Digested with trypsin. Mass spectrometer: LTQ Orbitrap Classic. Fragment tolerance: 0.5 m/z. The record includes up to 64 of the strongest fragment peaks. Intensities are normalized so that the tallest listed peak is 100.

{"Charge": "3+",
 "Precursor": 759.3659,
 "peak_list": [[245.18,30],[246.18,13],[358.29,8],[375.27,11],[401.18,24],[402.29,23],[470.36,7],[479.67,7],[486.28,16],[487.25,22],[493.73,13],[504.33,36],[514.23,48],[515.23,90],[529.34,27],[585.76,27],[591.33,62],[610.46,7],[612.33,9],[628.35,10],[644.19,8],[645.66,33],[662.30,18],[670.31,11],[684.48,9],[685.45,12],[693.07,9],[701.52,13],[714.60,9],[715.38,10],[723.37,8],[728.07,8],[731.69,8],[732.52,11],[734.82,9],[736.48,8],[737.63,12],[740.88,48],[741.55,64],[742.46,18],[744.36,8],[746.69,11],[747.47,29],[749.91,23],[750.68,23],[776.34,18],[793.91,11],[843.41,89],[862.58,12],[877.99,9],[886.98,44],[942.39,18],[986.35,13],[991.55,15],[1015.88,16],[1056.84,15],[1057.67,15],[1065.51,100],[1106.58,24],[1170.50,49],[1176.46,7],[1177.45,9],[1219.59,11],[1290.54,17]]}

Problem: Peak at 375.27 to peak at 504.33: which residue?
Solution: The gap is 129.06, which matches glutamate (E), residue mass 129.04.

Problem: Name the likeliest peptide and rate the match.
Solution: MQIAAM(+15.99)NPIAIDEDGVSEEVK, probability 90%; else M(+15.99)QIAAMNPIAIDEDGVSEEVK, probability 10%
Too few site-determining ions to place the modification firmly.

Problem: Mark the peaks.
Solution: y_3 at 375.27 | y_4 at 504.33 | y_5 at 591.33 | y_7 at 747.47 | y_8 at 862.58 | y_9 at 991.55 | y_10 at 1106.58 | y_11 at 1219.59 | y_11²⁺ at 610.46 | y_12 at 1290.54 | y_12²⁺ at 645.66 | b_5 at 515.23 | b_6 at 662.30 | b_7 at 776.34 | b_9 at 986.35 | b_10 at 1057.67 | b_10²⁺ at 529.34 | b_11 at 1170.50 | b_11²⁺ at 585.76 | b_15²⁺ at 793.91 | b_16²⁺ at 843.41 | b_17²⁺ at 886.98 | b_19²⁺ at 1015.88 | b_20²⁺ at 1065.51 | y_3-NH3 at 358.29 | y_4-H2O at 486.28 | b_17-H2O²⁺ at 877.99 | y_4-NH3 or a_5 at 487.25

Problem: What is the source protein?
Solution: Elongation factor Ts (tsf, Q8A0Z3), residues 179 to 199.

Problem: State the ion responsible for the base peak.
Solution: mz=1065.51; ion=b_20²⁺; description=the first 20 residues (MQIAAMNPIAIDEDGVSEEV), charge 2+

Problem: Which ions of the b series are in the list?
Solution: b5, b6, b7, b9, b10, b11, b15, b16, b17, b19 and b20.

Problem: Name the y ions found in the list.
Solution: y3, y4, y5, y7, y8, y9, y10, y11 and y12.